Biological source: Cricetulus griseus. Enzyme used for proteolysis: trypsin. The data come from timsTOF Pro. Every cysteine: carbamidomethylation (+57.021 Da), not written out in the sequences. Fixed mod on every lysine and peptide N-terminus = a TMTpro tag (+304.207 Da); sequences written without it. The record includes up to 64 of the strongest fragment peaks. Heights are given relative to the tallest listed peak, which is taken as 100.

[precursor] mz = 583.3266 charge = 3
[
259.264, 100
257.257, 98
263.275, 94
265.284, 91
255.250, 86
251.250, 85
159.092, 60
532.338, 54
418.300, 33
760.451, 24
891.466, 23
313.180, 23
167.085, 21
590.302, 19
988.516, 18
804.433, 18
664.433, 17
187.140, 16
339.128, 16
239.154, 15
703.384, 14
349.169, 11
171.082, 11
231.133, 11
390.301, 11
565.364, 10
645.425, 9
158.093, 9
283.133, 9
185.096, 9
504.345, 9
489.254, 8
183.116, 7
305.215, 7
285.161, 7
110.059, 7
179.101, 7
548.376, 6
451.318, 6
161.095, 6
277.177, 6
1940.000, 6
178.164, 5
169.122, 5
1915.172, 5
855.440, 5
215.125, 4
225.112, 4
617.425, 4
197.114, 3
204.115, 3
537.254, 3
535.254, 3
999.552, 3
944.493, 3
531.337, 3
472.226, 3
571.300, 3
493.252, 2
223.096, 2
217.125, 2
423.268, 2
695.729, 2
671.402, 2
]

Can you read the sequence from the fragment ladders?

With m/z 583.3266 and charge 3+, the precursor has a neutral mass of 1746.958 Da.

y ions read from the C-terminal end; the starting point is water plus a proton (19.018):
y ion 489.254: +470.236 = an unread stretch
y ion 590.302: +101.048 = T
y ion 703.384: +113.082 = L/I
y ion 804.433: +101.049 = T
y ion 891.466: +87.033 = S
y ion 988.516: +97.050 = P
Last y ion to MH+: 759.45 = an unread stretch

b series (read from the N-terminus; start 1.007, a proton):
b1 418.300: +417.293 = L/I with the terminal +304.21
b2 532.338: +114.038 = N
b3 645.425: +113.087 = L/I
b4 760.451: +115.026 = D

So far the sequence reads LNLDPSTLT[470.236 Da], with masses in place of the unread parts. Leu and Ile weigh the same, so both are written L.

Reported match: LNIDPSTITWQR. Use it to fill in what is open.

470.236 Da is WQR, whose residues add up to 470.239.
The peptide's calculated mass is 1746.959 Da.

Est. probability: 99%
Marked peaks:
158.093 → y1-NH3
159.092 → imm. W
305.215 → tag ion
390.301 → a1
418.300 → b1
472.226 → y3-NH3
489.254 → y3
504.345 → a2
532.338 → b2
590.302 → y4
617.425 → a3
645.425 → b3
703.384 → y5
760.451 → b4
804.433 → y6
891.466 → y7
988.516 → y8